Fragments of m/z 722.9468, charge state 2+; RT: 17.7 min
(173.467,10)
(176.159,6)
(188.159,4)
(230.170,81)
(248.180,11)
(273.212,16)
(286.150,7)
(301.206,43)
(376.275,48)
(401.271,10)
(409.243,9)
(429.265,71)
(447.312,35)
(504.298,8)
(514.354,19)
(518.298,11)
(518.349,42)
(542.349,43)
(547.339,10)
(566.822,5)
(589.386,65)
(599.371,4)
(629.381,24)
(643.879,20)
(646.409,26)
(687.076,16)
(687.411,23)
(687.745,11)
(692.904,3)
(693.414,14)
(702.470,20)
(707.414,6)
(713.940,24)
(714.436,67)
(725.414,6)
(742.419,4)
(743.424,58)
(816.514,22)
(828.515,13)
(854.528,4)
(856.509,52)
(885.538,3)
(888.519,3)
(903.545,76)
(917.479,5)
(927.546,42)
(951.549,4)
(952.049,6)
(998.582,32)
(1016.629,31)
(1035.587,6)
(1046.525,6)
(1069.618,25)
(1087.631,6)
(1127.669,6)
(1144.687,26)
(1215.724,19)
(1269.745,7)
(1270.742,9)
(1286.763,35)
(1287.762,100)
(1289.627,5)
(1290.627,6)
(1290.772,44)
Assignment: (+229.16)-AQISNIAAAK(+229.16)
Certainty: confident, 99%
Modified residues: a TMT 6/10/11-plex tag on the N-terminus and a TMT 6/10/11-plex tag on K10 | Calculated monoisotopic mass: 1443.8815 Da | Matched intensity: 68% | Bonds covered: 9 of 9 | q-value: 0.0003 | Protein's organism: Chaetomium thermophilum | Precursor neutral mass: 1443.879 Da | Residues whose order the peaks leave open: none
Peak identities: 376.275: y1, 447.312: y2, 518.349: y3, 589.386: y4, 702.470: y5, 816.514: y6, 903.545: y7, 1016.629: y8, 1144.687: y9, 301.206: b1, 429.265: b2, 542.349: b3, 629.381: b4, 743.424: b5, 856.509: b6, 927.546: b7, 998.582: b8, 1069.618: b9, 885.538: y7-H2O, 1127.669: y9-NH3, 725.414: b5-H2O, 273.212: a1, 401.271: a2, 514.354: a3, 828.515: a6, 713.940: parent-H2O^2+, 714.436: parent-NH3^2+, 230.170: tag ion

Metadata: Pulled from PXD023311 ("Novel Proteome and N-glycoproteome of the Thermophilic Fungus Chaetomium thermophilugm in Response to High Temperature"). The sample is from Thermochaetoides thermophila. Conditions of this sample: strain: CGMCC 3.17990; material: mycelium; medium: CCM medium; time: 3 days growth; temperature: 30, 50 and 55 °C mixed in one TMT set; fraction: 1. The digest was prepared with trypsin. Which instrument and fragmentation? Q Exactive Plus and HCD.